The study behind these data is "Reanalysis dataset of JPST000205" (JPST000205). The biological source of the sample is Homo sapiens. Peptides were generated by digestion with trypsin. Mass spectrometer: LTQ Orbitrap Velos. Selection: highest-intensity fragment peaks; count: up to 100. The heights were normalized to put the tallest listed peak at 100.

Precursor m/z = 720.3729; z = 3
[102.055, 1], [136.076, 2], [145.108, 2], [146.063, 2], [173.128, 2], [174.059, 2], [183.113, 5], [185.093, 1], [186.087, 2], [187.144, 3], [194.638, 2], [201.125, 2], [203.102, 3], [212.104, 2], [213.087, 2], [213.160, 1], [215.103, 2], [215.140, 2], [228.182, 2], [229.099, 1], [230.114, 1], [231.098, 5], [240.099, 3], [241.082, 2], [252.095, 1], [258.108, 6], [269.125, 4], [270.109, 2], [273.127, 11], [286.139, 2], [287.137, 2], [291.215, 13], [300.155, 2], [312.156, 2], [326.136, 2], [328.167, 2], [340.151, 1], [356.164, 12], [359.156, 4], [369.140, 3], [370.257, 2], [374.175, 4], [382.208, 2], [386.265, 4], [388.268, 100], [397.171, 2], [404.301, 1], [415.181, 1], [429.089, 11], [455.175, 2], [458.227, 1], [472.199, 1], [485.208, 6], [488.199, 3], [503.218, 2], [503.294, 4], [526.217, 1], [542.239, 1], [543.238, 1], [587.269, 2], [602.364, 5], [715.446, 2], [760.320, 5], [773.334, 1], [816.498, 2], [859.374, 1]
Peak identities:
| m/z | ion |
|---|---|
| 291.215 | y1 |
| 388.268 | y2 |
| 194.638 | y2++ |
| 503.294 | y3 |
| 602.364 | y4 |
| 715.446 | y5 |
| 816.498 | y6 |
| 174.059 | b1 |
| 273.127 | b2 |
| 374.175 | b3 |
| 503.218 | b4 |
| 760.320 | b6 |
| 370.257 | y2-H2O |
| 356.164 | b3-H2O |
| 485.208 | b4-H2O |
| 146.063 | a1 |
| 173.128 | internal VT-CO |
| 183.113 | internal VT-H2O |
| 185.093 | internal DP-CO |
| 186.087 | internal GQ |
| 187.144 | internal TL-CO |
| 201.125 | internal VT |
| 203.102 | internal TE-CO |
| 212.104 | internal QT-H2O |
| 213.087 | internal DP |
| 213.160 | internal LV |
| 215.103 | internal VD |
| 215.140 | internal TL |
| 230.114 | internal QT |
| 231.098 | internal TE |
| 240.099 | internal EQ-H2O |
| 258.108 | internal EQ |
| 269.125 | internal GQT-H2O |
| 286.139 | internal VDA |
| 287.137 | internal GQT |
| 300.155 | internal DAI |
| 312.156 | internal VDP |
| 359.156 | internal TEQ |
| 415.181 | internal EVDA |
| 458.227 | internal VTEQ |
| 488.199 | internal TEQE |
| 102.055 | Imm-E |
| 145.108 | intact tag |
Suggested sequence: (+42.01)-MVTEQEVDAIGQTLVDPK(+144.10)
P(correct): 99%
Monoisotopic mass: 2158.0949 Da | Mass error: +0.9 ppm | Share of listed intensity explained: 83% | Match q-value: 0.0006 | Taxon: Homo sapiens